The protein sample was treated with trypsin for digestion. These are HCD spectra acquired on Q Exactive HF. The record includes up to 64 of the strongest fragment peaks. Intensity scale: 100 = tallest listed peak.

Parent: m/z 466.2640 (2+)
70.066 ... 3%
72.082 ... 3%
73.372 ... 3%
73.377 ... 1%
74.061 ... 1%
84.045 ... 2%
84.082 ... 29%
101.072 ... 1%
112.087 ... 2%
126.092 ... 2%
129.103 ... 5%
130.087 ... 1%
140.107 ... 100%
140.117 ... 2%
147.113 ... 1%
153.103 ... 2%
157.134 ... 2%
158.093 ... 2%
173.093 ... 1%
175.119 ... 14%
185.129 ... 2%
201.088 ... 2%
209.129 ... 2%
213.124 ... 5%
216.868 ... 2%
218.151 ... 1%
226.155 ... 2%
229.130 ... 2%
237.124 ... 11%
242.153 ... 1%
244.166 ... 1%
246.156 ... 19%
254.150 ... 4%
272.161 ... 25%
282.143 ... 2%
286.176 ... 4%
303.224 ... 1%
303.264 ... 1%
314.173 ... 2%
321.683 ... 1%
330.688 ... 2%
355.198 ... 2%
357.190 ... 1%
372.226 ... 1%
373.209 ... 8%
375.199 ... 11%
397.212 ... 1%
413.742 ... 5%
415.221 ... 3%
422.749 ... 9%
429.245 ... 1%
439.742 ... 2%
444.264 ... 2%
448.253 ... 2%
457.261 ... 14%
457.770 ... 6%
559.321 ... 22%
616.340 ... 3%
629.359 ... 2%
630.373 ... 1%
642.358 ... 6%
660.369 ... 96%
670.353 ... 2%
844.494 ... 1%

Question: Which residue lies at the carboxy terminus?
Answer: R, arginine.

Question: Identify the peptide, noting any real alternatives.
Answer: SK[+56.0262]TK[+56.0262]EAR [very likely]

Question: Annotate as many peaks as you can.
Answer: 74.061 imm(T), 84.045 imm(E-H2O), 112.087 imm(R-NH3), 158.093 y1-NH3+, 173.093 internal EA-CO, 175.119 y1+, 201.088 internal EA, 229.130 y2-NH3+, 244.166 a2+, 246.156 y2+, 254.150 b2-H2O+, 272.161 b2+, 286.176 internal K[+56.0262]T, 314.173 internal K[+56.0262]E, 321.683 y5-H2O++, 330.688 y5++, 355.198 b3-H2O+, 357.190 y3-H2O+, 373.209 b3+, 375.199 y3+, 397.212 internal TK[+56.0262]E-H2O, 413.742 y6-H2O++, 415.221 internal TK[+56.0262]E, 422.749 y6++, 457.261 parent-H2O++, 559.321 y4+, 642.358 y5-H2O+, 660.369 y5+, 844.494 y6+

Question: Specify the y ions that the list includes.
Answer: y1, y2, y3, y4, y5 and y6.

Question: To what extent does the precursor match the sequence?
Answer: The error is 0.0 ppm relative to the theoretical m/z of 466.2640.

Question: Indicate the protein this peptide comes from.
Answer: Large ribosomal subunit protein eL19 (RPL19, P84098), residues 164 to 170.